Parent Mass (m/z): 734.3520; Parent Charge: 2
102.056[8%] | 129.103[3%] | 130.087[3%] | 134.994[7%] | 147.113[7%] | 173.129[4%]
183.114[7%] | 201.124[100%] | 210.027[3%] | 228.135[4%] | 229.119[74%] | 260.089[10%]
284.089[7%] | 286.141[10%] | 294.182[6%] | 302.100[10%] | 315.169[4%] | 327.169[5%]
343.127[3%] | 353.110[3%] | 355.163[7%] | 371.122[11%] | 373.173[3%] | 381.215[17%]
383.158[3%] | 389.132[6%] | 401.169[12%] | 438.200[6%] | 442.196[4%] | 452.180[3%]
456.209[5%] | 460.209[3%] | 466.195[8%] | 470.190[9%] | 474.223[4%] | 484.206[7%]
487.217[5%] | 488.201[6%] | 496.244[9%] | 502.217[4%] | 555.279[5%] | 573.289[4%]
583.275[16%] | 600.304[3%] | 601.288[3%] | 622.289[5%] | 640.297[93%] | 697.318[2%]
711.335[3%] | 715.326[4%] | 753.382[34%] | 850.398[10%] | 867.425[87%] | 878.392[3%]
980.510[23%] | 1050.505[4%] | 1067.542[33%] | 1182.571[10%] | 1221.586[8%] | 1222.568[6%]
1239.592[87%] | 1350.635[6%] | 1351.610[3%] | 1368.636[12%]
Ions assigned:
ion	m/z
y1	147.113
y2	294.182
y3	381.215
y4	496.244
y5	583.275
y6	640.297
y7	753.382
y8	867.425
y9	980.510
y10	1067.542
y11	1182.571
y12	1239.592
y13	1368.636
b2	229.119
b3	286.141
b4	401.169
b5	488.201
b6	601.288
b7	715.326
y1-H2O	129.103
y1-NH3	130.087
y6-H2O	622.289
y8-NH3	850.398
y12-H2O	1221.586
y12-NH3	1222.568
y13-H2O	1350.635
y13-NH3	1351.610
b4-H2O	383.158
b5-H2O	470.190
b7-H2O	697.318
a2	201.124
a4	373.173
a5	460.209
a6	573.289
int(IN)	228.135
int(GDS)	260.089
int(EGD-H2O)	284.089
int(EGD)	302.100
int(SIN)	315.169
int(EGDS)	389.132
immonium E	102.056
Best match: VEGDSINIGSDSFK
Estimated confidence: high, 99%
Mods: none | Molecular formula: C62H98N16O25 | Precursor mass error: +0.4 ppm | Matched intensity: 87% | Backbone bonds with an ion: 13 of 13 | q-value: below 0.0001 | Observed mass: 1466.689 Da | Order not fixed by the main ion series: none

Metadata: Digestion of the proteins employed trypsin. The mass spectrometer was Q Exactive.